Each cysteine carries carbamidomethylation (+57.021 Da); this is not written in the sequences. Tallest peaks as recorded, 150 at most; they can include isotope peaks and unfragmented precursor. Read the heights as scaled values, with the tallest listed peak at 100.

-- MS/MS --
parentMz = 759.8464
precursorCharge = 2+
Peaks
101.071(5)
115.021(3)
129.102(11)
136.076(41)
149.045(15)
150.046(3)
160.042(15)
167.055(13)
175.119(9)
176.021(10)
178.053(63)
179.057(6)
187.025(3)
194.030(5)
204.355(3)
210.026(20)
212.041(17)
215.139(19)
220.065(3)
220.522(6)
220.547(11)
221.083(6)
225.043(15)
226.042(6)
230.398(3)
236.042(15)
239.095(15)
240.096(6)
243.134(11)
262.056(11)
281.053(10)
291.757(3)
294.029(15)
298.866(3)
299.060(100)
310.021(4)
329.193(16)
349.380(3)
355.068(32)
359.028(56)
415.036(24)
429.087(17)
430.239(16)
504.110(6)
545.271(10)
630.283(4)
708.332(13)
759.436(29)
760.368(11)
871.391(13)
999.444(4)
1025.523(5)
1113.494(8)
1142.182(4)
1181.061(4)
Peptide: ELYNQYYDTPGR - confident
Mods: none
Precursor error: -0.3 ppm
Cleavages seen: 9 of 11
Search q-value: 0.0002
Measured neutral mass: 1517.678 Da
Stretches of unproven order: E1-L2, P10-G11
Fragment annotation: Imm-Y 136.076, a2 215.139, y3 329.193, y4 430.239, y7 871.391, y6 708.332, b2 243.134, y5 545.271, y1 175.119, y9 1113.494, Imm-Q 101.071, y8 999.444, b5-H2O 630.283

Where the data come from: Digested with trypsin. Tandem mass spectra were obtained on Orbitrap Fusion. Charge deconvolution was applied to those fragments whose charge was readable.